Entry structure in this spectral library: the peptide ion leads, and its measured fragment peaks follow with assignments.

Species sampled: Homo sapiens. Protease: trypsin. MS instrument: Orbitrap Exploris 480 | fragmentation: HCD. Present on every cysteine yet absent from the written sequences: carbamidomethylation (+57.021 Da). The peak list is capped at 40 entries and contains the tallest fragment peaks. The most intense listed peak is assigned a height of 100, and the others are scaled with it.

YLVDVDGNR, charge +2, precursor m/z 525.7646
120.081 6
127.087 4
129.103 6
136.076 100 Imm-Y
147.112 5
155.081 8
173.092 14
175.119 6 y1
183.076 6
186.124 16
187.108 4
187.145 6
197.129 4
201.086 7
204.134 18
215.139 5
217.134 5
242.151 4
245.129 4
249.160 34 a2
265.119 6
277.154 12 b2
289.162 4 y2
293.112 12
317.218 12
318.146 5
326.181 13
346.184 12 y3
461.210 6 y4
475.272 4
487.323 10
558.360 22
560.280 11 y5
669.394 6
675.304 20 y6
687.405 15
774.372 32 y7
806.354 4
850.471 10
887.457 5 y8
How sure: almost certain, 99%

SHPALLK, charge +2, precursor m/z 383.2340
110.072 20 Imm-H
114.128 9
120.081 6
129.102 25 y1-H2O
130.087 21 y1-NH3
136.076 6
141.103 7 internal-PA-CO
147.113 26 y1
152.082 8
156.077 3
166.061 11
167.094 13
169.097 33 internal-PA
173.129 5
175.120 8
179.094 9
180.077 4
195.088 14
197.104 29 a2
207.088 7 b2-H2O
208.072 34
222.115 10
225.098 100 b2
260.196 18 y2
272.184 5
282.181 62 internal-PAL
339.720 8 y6++
365.685 4
367.270 11
373.281 10 y3
393.187 9 b4
395.266 12 internal-PALL
402.245 4
409.220 4
444.317 8 y4
506.274 12 b5
541.371 67 y5
543.361 4
637.296 9
730.366 5
How sure: almost certain, 99%

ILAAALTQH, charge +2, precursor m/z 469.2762
110.071 23 Imm-H
120.081 9
129.102 7
133.061 66
136.076 30
143.082 9 internal-AA
156.076 41 y1
157.134 12 internal-LA-CO
159.092 9
168.102 34
173.129 18
185.129 8 internal-LA
199.181 100 a2
201.122 8
214.120 17 internal-AAA
227.176 58 b2
243.109 13
247.111 25
256.167 11 internal-LAA
263.138 8
266.125 11 y2-H2O
267.110 11 y2-NH3
284.135 12 y2
298.213 9 b3
299.210 9
327.203 10 internal-LAAA
385.184 19 y3
403.185 11
424.227 8
441.256 42
451.246 9
453.708 10
498.268 10 y4
538.294 8
569.306 15 y5
613.339 19
640.342 17 y6
711.380 45 y7
712.394 18
824.458 9 y8
How sure: almost certain, 99%

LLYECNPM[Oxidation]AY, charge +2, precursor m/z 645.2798
110.071 10
120.081 19
129.103 10
133.061 10
136.076 100 Imm-Y
147.113 7
165.054 26
175.120 9
182.081 84 y1
185.166 7
199.180 97 a2
201.124 11
215.139 9
219.080 8 internal-M[Oxidation]A
227.175 50 b2
244.167 9
245.095 46 internal-PM[Oxidation]
249.158 7
253.118 39 y2
275.081 13 internal-CN
293.112 18 internal-YE
316.132 19 internal-PM[Oxidation]A
351.676 7
390.238 9 b3
397.179 7
400.155 9 y3
404.122 8 internal-ECN
433.207 18 y4-CH4SO
453.143 8 internal-YEC
497.205 54 y4
519.285 9 b4
567.187 12 internal-YECN
679.314 8 b5
707.281 8 y6-CH4SO
765.366 7
776.329 16 b6-NH3
793.353 65 b6
818.318 8
836.318 8 y7-CH4SO
999.399 11
How sure: highly likely, 85%
Close rivals: LLYECNP[Oxidation]MAY [less likely, 15%]

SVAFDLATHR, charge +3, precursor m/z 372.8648
110.072 4 Imm-H
114.091 6
120.081 34 Imm-F
129.103 3
136.076 7
147.113 4
156.076 3
159.113 71 a2
175.119 12 y1
183.137 3
187.107 11 b2
191.118 28
201.123 14
203.122 3
219.114 7
263.102 6
268.998 4
270.977 4
272.172 5
285.009 23
287.007 68
301.061 4
319.228 5
334.139 12 internal-AFD
337.239 4
341.036 3
355.069 36
355.247 4
357.068 100
375.080 3
413.225 12 y3
418.265 3
484.263 20 y4
516.292 4
517.334 8
597.346 12 y5
694.366 3 y6-H2O
695.363 3
712.370 28 y6
859.441 3 y7
How sure: almost certain, 99%